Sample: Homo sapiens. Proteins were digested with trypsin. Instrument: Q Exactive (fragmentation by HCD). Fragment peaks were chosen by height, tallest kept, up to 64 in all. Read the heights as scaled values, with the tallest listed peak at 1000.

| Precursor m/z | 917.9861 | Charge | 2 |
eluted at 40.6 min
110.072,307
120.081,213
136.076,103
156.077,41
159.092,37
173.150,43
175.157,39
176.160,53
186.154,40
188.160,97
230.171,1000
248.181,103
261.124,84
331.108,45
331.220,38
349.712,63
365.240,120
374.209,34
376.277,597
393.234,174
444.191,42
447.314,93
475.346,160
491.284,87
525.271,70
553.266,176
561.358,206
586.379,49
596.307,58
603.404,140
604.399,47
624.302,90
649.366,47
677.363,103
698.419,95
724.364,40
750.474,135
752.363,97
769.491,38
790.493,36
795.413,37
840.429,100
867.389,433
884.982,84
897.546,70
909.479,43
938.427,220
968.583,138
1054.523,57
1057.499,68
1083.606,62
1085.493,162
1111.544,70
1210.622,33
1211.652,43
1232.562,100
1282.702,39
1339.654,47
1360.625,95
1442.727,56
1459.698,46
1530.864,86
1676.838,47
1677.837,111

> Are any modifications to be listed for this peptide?
Yes, report a TMT 6/10/11-plex tag on the N-terminus, carbamidomethylation on C2 and a TMT 6/10/11-plex tag on K11.

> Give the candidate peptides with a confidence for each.
[TMT6plex]-YC[Carbamidomethyl]AQDAFFQVK[TMT6plex]
Estimated probability: 99%
Runners-up: none

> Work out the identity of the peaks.
120.08: imm F, 136.08: imm Y, 230.17: intact tag, 365.24: a1, 376.28: y1, 393.23: b1, 475.35: y2, 525.27: a2, 553.27: b2, 586.38: y3-NH3, 596.31: a3, 603.40: y3, 624.30: b3, 724.36: a4, 750.47: y4, 752.36: b4, 867.39: b5, 897.55: y5, 909.48: precursor-NH3++, 938.43: b6, 968.58: y6, 1057.50: a7, 1083.61: y7, 1085.49: b7, 1232.56: b8, 1282.70: y9, 1360.63: b9, 1442.73: y10, 1459.70: b10

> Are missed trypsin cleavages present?
Zero missed sites.

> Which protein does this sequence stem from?
Delta(3,5)-Delta(2,4)-dienoyl-CoA isomerase, mitochondrial (ECH1, Q13011), residues 186 to 196.